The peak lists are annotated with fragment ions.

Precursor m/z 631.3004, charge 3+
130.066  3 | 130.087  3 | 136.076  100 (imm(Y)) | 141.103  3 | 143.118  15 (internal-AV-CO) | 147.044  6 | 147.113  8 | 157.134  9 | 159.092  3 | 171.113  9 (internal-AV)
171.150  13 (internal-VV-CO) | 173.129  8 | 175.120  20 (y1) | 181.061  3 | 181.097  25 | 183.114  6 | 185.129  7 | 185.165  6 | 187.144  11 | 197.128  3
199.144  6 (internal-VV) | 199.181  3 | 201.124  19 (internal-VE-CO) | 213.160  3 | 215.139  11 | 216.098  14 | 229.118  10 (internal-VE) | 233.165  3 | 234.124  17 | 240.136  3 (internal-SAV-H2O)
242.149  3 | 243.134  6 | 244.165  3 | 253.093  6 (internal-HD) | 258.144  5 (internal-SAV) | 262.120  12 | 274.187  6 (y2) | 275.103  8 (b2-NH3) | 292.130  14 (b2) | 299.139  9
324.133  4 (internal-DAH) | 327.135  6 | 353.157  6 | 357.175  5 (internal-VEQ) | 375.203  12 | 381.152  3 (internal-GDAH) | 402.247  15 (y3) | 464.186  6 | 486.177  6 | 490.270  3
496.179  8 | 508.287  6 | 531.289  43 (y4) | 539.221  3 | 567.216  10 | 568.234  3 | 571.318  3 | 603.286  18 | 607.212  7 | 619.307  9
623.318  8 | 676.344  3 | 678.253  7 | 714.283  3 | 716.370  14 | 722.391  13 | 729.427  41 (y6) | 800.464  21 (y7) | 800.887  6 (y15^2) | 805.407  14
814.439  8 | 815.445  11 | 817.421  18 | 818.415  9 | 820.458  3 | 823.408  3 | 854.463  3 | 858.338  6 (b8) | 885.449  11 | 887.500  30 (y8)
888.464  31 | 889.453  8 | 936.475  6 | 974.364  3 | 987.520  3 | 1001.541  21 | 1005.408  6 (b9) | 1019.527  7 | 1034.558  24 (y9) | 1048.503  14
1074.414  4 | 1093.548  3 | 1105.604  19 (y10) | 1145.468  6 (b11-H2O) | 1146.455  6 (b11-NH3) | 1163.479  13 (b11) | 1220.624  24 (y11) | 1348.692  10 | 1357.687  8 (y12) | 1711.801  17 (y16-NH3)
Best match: YQGDAHDAFSAVVEQVR - almost certain, 99%
Modifications: none
Precursor mass error: -3.5 ppm
Backbone bonds with an ion: 12 of 16
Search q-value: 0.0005
Source protein: Heterokaryon incompatibility domain-containing protein (SMACR_08522, A0A8S8ZHQ2)
Position in protein: 566-582
Neutral mass: 1890.879 Da
Order not shown by the fragments: Y1-Q2, G3-A5

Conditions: Origin (species): Sordaria macrospora. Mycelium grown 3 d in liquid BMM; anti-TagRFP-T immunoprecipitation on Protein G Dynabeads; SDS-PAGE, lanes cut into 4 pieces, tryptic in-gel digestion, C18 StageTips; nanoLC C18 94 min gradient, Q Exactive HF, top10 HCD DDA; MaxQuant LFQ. The sample: material: mycelium; medium: biomalt maize medium (BMM), liquid; time: 3 days growth; extract: anti-TagRFP-T pulldown, in-gel tryptic digest. Proteins were subjected to digestion with trypsin. Tandem mass spectra were obtained on Q Exactive HF. The software merged each recognised isotope cluster into one peak at charge 1.